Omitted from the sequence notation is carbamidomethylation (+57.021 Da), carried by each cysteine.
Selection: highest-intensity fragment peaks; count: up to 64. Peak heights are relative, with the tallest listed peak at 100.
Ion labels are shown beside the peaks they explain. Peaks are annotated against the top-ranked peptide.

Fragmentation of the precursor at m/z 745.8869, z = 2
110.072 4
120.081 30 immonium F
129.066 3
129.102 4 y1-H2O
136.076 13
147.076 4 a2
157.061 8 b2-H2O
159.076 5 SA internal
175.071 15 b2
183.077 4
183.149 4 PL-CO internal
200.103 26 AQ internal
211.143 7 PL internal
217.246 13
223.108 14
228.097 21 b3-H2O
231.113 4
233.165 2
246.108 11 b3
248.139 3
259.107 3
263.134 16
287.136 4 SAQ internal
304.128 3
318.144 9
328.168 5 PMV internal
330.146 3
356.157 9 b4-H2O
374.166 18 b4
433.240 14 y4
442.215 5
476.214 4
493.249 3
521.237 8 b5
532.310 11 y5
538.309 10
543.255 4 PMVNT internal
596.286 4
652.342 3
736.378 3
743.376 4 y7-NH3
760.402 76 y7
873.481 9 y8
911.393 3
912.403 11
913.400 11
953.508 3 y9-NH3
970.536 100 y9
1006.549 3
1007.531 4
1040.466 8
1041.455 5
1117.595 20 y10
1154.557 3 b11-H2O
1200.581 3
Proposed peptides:
- SSAQFPLPMVNTAK (confidence 99%)
Mods: none
Theoretical neutral mass: 1489.7599 Da
Explained intensity: 71%
Source protein: DUF2079 domain-containing protein (IGS65_007160, A0AAX1K143)

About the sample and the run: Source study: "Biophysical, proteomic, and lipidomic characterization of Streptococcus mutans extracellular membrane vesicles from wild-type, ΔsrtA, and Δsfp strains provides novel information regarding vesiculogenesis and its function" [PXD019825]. Sample from Streptococcus mutans serotype C. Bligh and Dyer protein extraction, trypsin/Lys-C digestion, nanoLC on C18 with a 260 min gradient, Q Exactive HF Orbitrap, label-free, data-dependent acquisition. Digestion was done with trypsin. The instrument was Q Exactive HF.